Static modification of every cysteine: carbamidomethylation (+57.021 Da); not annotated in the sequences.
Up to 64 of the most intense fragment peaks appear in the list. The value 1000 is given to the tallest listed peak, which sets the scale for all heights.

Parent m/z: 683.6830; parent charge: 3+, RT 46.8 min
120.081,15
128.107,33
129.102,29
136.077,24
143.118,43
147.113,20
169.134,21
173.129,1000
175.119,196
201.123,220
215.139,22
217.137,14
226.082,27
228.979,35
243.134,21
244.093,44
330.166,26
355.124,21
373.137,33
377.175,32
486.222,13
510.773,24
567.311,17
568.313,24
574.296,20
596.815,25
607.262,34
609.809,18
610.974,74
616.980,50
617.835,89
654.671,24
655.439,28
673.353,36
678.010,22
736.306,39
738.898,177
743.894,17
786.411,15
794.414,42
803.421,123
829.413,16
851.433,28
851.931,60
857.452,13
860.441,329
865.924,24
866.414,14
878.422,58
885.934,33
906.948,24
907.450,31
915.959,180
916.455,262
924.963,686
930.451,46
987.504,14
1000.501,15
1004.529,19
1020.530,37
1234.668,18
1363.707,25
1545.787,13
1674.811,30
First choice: SIENEIETLK(+14.02)K(+14.02)ETESDR - probable, 85% or another sequence or form - outside chance, 15%
Mods: methylation on K10 and methylation on K11
Calculated mass: 2048.0273 Da
Explained intensity: 84%
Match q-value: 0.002
Residues whose order the peaks leave open: T13-E14, S15-D16
Ion assignments: 173.129 (a2), 175.119 (y1), 201.123 (b2), 215.139 (TL internal), 226.082 (EN-H2O internal), 243.134 (IE internal), 244.093 (EN internal), 330.166 (b3), 355.124 (ENE-H2O internal), 373.137 (ENE internal), 377.175 (y3), 486.222 (IENE internal), 510.773 (y8 2+), 567.311 (y9 2+), 607.262 (y5), 616.980 (y15 3+), 617.835 (y10 2+), 654.671 (y16 3+), 673.353 (y11-H2O 2+), 678.010 (parent-NH3 3+), 736.306 (y6), 738.898 (y12 2+), 794.414 (y13-H2O 2+), 803.421 (y13 2+), 851.433 (y14-H2O 2+), 851.931 (y14-NH3 2+), 860.441 (y14 2+), 878.422 (y7), 915.959 (y15-H2O 2+), 916.455 (y15-NH3 2+), 924.963 (y15 2+), 1020.530 (y8), 1234.668 (y10), 1363.707 (y11)

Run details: Protease: trypsin. Mass spectrometer: Orbitrap Exploris 480. Fragmentation method: HCD.